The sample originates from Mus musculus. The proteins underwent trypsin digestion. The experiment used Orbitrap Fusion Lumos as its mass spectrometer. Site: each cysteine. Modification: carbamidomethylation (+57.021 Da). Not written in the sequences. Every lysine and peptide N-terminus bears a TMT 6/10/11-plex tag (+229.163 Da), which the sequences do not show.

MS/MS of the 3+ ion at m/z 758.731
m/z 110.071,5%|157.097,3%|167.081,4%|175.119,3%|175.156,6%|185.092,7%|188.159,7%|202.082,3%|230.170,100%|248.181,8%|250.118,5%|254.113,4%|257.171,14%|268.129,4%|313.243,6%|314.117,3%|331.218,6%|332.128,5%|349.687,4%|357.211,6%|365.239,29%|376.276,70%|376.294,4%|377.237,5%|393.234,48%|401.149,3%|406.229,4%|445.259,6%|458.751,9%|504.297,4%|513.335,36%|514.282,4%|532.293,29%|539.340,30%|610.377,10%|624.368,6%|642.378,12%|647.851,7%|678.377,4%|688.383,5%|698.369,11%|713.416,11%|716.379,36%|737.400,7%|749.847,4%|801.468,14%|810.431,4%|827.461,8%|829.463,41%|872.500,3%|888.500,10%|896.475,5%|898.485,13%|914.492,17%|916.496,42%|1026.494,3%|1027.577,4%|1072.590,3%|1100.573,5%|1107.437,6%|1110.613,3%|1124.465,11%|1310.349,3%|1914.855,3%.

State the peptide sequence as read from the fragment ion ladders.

At charge 3+, a precursor m/z of 758.731 gives a neutral mass of 2273.171 Da.

y ladder as read from the C-terminus, with water plus a proton (19.018) as the base:
y1 376.276: +357.258 = K(+229.16)
y2 513.335: +137.059 = H
y3 642.378: +129.043 = E
y4 713.416: +71.038 = A
y5 827.461: +114.045 = N
y6 914.492: +87.031 = S
y7 1027.577: +113.085 = L/I
Between the last y ion and the whole peptide (MH+): 1246.60 = an unread stretch

Here is the b series, read from the N-terminus and starting from a proton (1.007):
b1 331.218: +330.211 = T with the terminal +229.16
b2 445.259: +114.041 = N
b3 532.293: +87.034 = S
b5 716.379: +184.086 = possibly P + S (order not shown)
b6 829.463: +113.084 = L/I
b7 916.496: +87.033 = S
b9 1100.573: +184.077 = possibly P + S (order not shown)

From b 1100.573, y 1027.577 and the neutral mass: 147.04 = M(+15.99)

What the steps support is TNS<184.086>LS<184.077>M(+15.99)LSNAEHK; they leave the rest open. Read L as L or I.

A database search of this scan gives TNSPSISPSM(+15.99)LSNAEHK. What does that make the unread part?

184.086 Da is PS, whose residues add up to 184.085.
184.077 Da is PS, whose residues add up to 184.085.
Total: 2273.173 Da calculated, 2273.171 Da from the precursor.

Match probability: 99%
Peak annotations: 230.170 = cleaved tag, 376.276 = y1, 916.496 = b7, 829.463 = b6, 716.379 = b5, 513.335 = y2, 532.293 = b3, 914.492 = y6, 801.468 = a6, 257.171 = y2^2+, 898.485 = b7-H2O, 642.378 = y3, 713.416 = y4, 698.369 = b5-H2O, 888.500 = a7, 827.461 = y5, 185.092 = internal-SP, 737.400 = precursor-CH4SO^3+, 624.368 = y3-H2O, 357.211 = y4^2+, 445.259 = b2, 331.218 = b1, 332.128 = internal-PSM(+15.99), 110.071 = immonium H, 1100.573 = b9, 688.383 = a5, 896.475 = y6-H2O, 1027.577 = y7, 810.431 = y5-NH3, 504.297 = a3, 167.081 = internal-SP-H2O, 1110.613 = y8-CH4SO, 202.082 = internal-NS, 1072.590 = a9, 157.097 = internal-SP-CO, 314.117 = internal-PSM(+15.99)-H2O